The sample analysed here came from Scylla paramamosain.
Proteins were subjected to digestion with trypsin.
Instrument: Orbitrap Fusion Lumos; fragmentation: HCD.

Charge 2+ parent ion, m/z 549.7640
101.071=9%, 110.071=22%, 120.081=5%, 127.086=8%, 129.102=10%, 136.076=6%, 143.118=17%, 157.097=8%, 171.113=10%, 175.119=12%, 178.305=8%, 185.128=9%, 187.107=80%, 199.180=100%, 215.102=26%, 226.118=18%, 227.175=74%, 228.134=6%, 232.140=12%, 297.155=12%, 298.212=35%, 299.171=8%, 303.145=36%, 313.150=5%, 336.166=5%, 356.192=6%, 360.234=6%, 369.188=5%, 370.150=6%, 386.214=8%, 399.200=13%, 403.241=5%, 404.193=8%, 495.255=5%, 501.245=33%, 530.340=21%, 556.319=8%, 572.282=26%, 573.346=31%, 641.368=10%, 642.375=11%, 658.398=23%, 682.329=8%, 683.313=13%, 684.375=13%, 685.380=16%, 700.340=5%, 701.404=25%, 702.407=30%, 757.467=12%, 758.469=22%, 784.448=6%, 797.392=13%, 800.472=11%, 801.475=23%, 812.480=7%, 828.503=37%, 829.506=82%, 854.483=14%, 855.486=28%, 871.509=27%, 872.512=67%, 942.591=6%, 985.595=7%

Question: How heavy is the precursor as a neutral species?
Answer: 1097.513 Da, the result of (m/z minus 1.00728) times 2.

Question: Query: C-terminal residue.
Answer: Phenylalanine, written F.

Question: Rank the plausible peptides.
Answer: DVSPQAPTHF [high]

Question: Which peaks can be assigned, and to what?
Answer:
187.107	a2
303.145	y2
501.245	y4
572.282	y5
215.102	b2
110.071	immonium H
683.313	y6-NH3
399.200	y7++
797.392	y7
297.155	internal-PQA
101.071	immonium Q
682.329	y6-H2O
404.193	y3
120.081	immonium F
336.166	internal-PTH
313.150	internal-SPQ
700.340	y6
495.255	internal-PQAPT